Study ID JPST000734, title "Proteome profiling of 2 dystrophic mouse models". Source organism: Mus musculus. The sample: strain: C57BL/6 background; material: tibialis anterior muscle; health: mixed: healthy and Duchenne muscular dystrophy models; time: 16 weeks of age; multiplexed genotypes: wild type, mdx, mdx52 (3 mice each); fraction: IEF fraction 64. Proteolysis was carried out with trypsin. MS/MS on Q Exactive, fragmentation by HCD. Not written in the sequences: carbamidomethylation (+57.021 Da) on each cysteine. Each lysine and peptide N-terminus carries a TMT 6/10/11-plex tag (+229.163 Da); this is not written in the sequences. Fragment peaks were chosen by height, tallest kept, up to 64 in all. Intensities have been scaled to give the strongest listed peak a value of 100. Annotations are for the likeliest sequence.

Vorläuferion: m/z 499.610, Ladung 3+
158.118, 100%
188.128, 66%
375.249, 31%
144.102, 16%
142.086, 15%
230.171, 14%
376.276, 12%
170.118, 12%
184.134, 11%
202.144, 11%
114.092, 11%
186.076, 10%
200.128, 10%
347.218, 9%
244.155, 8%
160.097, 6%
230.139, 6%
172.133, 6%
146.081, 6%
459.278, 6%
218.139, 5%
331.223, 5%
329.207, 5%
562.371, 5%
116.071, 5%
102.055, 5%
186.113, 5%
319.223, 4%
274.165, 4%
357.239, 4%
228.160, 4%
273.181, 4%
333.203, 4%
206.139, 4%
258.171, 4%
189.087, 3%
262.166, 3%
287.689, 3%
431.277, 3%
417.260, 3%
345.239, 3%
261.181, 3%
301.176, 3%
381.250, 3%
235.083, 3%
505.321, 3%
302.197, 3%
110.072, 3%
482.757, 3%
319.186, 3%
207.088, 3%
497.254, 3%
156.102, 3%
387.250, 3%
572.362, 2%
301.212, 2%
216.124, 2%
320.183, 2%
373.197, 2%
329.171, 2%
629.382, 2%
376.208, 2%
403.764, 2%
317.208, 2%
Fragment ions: 102.055 -> imm E; 110.072 -> imm H; 230.171 -> whole tag; 244.155 -> y2-H2O++; 331.223 -> b1; 376.276 -> y1; 431.277 -> a2; 459.278 -> b2; 505.321 -> y2; 572.362 -> b3; 629.382 -> b4
Possible sequences:
1. TQLGED[Dehydrated]HEK, 35%
2. anything else, 65%
Measured neutral mass: 1495.808 Da